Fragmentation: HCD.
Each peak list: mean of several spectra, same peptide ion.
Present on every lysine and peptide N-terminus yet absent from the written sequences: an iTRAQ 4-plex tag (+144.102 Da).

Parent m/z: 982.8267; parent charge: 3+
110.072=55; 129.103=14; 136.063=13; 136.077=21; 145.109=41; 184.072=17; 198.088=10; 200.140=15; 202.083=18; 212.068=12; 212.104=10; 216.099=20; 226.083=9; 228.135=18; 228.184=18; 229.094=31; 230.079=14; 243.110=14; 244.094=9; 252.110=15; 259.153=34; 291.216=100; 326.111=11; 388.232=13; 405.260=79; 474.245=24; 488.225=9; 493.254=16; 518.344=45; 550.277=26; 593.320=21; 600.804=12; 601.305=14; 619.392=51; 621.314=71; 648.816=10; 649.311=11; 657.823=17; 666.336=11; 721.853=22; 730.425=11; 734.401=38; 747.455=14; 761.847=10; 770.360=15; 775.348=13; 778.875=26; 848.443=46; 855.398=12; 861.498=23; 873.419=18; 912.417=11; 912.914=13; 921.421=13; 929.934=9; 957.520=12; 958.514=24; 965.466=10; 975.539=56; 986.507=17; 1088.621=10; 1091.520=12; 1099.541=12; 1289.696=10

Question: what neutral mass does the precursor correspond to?
Result 2945.458 Da; calc: (m/z − 1.00728) × 3.

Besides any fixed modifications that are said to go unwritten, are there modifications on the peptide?
None to report.

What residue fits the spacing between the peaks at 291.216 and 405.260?
Spacing 114.044 -> asparagine (N), residue mass 114.043.

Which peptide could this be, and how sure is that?
NTNFINHNTNQNTSNINNQTLNK
Reliability: 0.99
Close rivals: none

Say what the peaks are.
y1+ (291.216), y2+ (405.260), y3+ (518.344), y4+ (619.392), y5+ (747.455), y6+ (861.498), y7+ (975.539), y8+ (1088.621), y10+ (1289.696), b1+ (259.153), b3+ (474.245), b4+ (621.314), b5+ (734.401), b6+ (848.443), b7++ (493.254), b8+ (1099.541), b8++ (550.277), b9++ (600.804), b10++ (657.823), b11++ (721.853), b12++ (778.875), b15++ (929.934), y2-NH3+ (388.232), y5-NH3+ (730.425), y7-H2O+ (957.520), y7-NH3+ (958.514), y9-NH3++ (593.320), b10-H2O++ (648.816), b10-NH3++ (649.311), b12-NH3++ (770.360), b15-NH3++ (921.421), b18-H2O++ (1091.520), internal SN-H2O (184.072), internal TN-H2O (198.088), internal IN-CO (200.140), internal SN (202.083), internal TN (216.099), internal IN (228.135), internal NN (229.094), internal NQ (243.110), internal NH (252.110), imm. H (110.072), cleaved tag (145.109), b9++ isotope (601.305)

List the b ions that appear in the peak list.
b1, b3, b4, b5, b6, b7, b8, b9, b10, b11, b12 and b15.